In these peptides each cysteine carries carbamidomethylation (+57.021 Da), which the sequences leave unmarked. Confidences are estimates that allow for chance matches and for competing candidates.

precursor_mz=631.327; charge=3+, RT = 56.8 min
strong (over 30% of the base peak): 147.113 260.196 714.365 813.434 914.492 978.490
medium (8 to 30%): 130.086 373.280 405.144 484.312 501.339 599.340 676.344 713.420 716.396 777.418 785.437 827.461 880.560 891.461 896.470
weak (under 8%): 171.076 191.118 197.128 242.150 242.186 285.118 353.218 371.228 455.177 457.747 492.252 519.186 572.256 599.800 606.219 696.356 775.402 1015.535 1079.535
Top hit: KLELDDVTSNM(ox)EQIIK
Confidence in the match: firm, 99%
Chemical formula: C80H138N20O30S; Theoretical neutral mass: 1890.9608 Da; Share of listed intensity explained: 86%; Bond coverage: 13 of 15; Measured neutral mass: 1890.959 Da; Specificity: one end was not made by the enzyme; Residues whose order the peaks leave open: K1-L2, M11-E12
What each peak is:
  714.365 b6+
  813.434 b7+
  914.492 y8-CH4SO+
  147.113 y1+
  260.196 y2+
  978.490 y8+
  130.086 y1-NH3+
  777.418 y6+
  891.461 y7+
  599.340 b5+
  373.280 y3+
  896.470 b8-H2O+
  484.312 b4+
  405.144 int(M(ox)EQ)
  827.461 y7-CH4SO+
  501.339 y4+
  713.420 y6-CH4SO+
  785.437 a7+
  1079.535 y9+
  696.356 b6-H2O+
  353.218 b3-H2O+
  242.186 b2+
  371.228 b3+
  457.747 b8++
  1015.535 y9-CH4SO+
  492.252 b9-H2O++
  242.150 int(QI)
  519.186 int(NM(ox)EQ)

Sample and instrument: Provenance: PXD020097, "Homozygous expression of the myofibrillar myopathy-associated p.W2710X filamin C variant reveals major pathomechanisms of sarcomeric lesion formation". This one is from Mus musculus. Conditions of this sample: material: soleus muscle fiber sarcoplasm, laser-microdissected; extract: tryptic digest. Cleavage enzyme: trypsin. Which instrument? Q Exactive.